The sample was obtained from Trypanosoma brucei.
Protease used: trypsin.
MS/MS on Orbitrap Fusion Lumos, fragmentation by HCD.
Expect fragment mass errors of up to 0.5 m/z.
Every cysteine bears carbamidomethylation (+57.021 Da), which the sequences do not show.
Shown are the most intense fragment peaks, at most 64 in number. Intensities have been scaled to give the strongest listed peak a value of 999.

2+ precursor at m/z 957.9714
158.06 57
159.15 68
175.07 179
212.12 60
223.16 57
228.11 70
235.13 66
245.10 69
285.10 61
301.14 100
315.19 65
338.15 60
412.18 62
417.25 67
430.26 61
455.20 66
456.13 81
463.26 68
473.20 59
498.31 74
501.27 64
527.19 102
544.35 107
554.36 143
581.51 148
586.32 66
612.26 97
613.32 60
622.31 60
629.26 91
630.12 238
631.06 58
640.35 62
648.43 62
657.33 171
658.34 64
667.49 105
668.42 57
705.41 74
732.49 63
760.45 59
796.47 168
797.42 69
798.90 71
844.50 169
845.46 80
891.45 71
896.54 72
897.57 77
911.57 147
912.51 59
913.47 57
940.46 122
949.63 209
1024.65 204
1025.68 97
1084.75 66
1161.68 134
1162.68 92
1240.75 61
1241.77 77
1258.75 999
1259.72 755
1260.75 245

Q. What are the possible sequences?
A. AGGDENLPHLDELHLER
ID confidence: almost certain, 99%
Close rivals: n/a

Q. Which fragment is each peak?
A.
m/z 1258.75: y10
m/z 1259.72: y10 M+1
m/z 630.12: y10++
m/z 1024.65: y8
m/z 175.07: y1
m/z 657.33: b7
m/z 796.47: y6
m/z 581.51: y9++
m/z 911.57: y7
m/z 554.36: y4
m/z 1161.68: y9
m/z 544.35: b6
m/z 667.49: y5
m/z 527.19: b6-NH3
m/z 301.14: b4
m/z 1025.68: y8 M+1
m/z 1162.68: y9 M+1
m/z 1241.77: y10-NH3
m/z 891.45: b9
m/z 797.42: y6 M+1
m/z 417.25: y3
m/z 658.34: b7 M+1
m/z 640.35: b7-NH3
m/z 412.18: b5-H2O
m/z 1240.75: y10-H2O
m/z 430.26: b5
m/z 912.51: y7 M+1
m/z 668.42: y5 M+1

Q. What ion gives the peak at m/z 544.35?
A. m/z 544.35, ion b6, the first 6 residues (AGGDEN), charge 1+.